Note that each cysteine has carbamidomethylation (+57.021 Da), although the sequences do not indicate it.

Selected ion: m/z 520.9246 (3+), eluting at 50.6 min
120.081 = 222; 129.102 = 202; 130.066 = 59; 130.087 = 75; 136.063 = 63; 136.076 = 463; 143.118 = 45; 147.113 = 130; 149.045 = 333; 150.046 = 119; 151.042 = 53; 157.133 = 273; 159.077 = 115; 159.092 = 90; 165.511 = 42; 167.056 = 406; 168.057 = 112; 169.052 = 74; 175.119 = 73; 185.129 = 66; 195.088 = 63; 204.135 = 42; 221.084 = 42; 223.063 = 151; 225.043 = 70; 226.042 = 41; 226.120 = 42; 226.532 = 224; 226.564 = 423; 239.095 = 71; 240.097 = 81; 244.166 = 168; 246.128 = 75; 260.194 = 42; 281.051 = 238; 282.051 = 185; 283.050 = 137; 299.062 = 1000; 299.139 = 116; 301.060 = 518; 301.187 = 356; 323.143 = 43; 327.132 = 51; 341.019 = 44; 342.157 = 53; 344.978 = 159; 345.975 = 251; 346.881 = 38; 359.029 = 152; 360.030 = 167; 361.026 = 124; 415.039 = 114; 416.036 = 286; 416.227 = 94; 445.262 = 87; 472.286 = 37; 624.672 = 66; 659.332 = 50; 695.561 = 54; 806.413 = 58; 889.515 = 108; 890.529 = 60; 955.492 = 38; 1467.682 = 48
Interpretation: VQGHFWFEQTPGK
ID confidence: 90%
Modified residues: none | Chemical formula: C74H101N19O19 | Calculated monoisotopic mass: 1559.7521 Da | Cleavages seen: 5 of 12 | From protein: XPG-I domain-containing protein (FOMPIDRAFT_1059005, S8FXY2) | Residues: 422-434
Annotated peaks:
120.081: F immonium
129.102: y1-H2O
130.087: y1-NH3
147.113: y1
159.092: W immonium
204.135: y2
301.187: y3
659.332: y6
806.413: y7

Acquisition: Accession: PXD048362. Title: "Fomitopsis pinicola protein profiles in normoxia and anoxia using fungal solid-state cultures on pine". Sample species: Fomitopsis pinicola. The peptides come from proteins digested with trypsin. These spectra were measured on Orbitrap Exploris 480.